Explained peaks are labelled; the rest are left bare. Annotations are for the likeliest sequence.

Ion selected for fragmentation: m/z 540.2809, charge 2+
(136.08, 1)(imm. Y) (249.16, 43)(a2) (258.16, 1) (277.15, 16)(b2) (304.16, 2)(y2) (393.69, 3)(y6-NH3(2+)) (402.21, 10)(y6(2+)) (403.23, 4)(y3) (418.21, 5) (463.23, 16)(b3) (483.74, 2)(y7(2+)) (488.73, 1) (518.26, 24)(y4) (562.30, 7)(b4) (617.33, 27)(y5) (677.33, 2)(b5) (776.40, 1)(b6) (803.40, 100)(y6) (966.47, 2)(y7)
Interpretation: LYWVDVER [high, 99%]
Modified residues: none | Molecular formula: C51H74N12O14 | Monoisotopic mass: 1078.5447 Da | Matched intensity: 97% | Cleavages seen: 6 of 7 | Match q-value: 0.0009 | Source protein: Pro-epidermal growth factor (Egf, P01132) | Residues: 95-102 | Species: Mus musculus | Precursor neutral mass: 1078.547 Da | Stretches of unproven order: E7-R8

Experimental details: Species sampled: Mus musculus. Sample conditions: genotype: humanized sickle cell disease (Townes); material: urinary exosomes. The protein sample was treated with trypsin for digestion. Acquisition details: instrument LTQ Orbitrap, fragmentation CID.